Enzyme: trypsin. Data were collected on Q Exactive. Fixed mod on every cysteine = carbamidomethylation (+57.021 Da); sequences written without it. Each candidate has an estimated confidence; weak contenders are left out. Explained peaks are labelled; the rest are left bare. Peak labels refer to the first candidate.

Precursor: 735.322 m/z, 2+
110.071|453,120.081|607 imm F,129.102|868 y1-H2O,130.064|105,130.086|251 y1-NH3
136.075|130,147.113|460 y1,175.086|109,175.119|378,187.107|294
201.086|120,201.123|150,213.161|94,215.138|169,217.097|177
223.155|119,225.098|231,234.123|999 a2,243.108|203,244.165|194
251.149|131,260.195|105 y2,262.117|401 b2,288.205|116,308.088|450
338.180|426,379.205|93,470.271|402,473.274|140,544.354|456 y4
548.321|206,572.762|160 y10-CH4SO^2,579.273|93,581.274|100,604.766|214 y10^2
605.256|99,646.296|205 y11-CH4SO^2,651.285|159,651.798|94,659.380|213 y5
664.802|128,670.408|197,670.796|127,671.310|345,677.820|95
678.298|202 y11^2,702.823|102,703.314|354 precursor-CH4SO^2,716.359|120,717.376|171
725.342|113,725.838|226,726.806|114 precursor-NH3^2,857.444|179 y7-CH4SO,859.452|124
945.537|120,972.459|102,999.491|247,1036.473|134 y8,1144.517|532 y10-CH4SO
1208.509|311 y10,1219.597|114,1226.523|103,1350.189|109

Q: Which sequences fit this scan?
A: NFGDDM[Oxidation]DDQRLK [0.99]